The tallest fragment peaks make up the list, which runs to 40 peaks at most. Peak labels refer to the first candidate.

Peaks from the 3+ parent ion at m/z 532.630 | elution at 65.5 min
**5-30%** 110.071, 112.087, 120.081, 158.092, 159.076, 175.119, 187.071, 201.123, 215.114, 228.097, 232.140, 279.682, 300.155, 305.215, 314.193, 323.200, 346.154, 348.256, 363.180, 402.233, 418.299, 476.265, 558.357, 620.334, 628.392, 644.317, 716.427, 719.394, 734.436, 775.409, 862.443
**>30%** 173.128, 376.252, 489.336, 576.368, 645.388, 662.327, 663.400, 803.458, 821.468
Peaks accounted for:
| m/z | ion |
|---|---|
| 112.087 | immonium R-NH3 |
| 158.092 | y1-NH3 |
| 159.076 | internal SA |
| 173.128 | internal IS-CO |
| 175.119 | y1 |
| 187.071 | internal EG |
| 201.123 | internal IS |
| 215.114 | y2-NH3 |
| 232.140 | y2 |
| 300.155 | internal IEG |
| 305.215 | cleaved tag |
| 346.154 | y3-NH3 |
| 348.256 | a1 |
| 363.180 | y3 |
| 376.252 | b1 |
| 476.265 | y4 |
| 489.336 | b2 |
| 558.357 | b3-H2O |
| 576.368 | b3 |
| 644.317 | y6-H2O |
| 645.388 | b4-H2O |
| 662.327 | y6 |
| 663.400 | b4 |
| 716.427 | b5-H2O |
| 734.436 | b5 |
| 775.409 | y7 |
| 803.458 | b6-H2O |
| 821.468 | b6 |
| 862.443 | y8 |
Call: [TMTpro]-AISSASIEGLMGR, very high
Monoisotopic mass: 1594.8673 Da
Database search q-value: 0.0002
From protein: Nuclear receptor corepressor 2 (NCOR2, Q9Y618)
Location: 1321-1333
Precursor neutral mass: 1594.868 Da
Order not shown by the fragments: E8-G9

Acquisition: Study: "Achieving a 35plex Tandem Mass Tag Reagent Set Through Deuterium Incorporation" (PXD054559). Species: Homo sapiens. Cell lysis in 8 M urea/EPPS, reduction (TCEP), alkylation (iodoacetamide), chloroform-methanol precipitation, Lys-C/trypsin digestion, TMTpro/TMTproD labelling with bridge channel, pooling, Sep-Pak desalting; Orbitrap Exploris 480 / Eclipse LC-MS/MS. Recorded for this sample: material: cells. The sample was digested using trypsin. Fragmentation by HCD.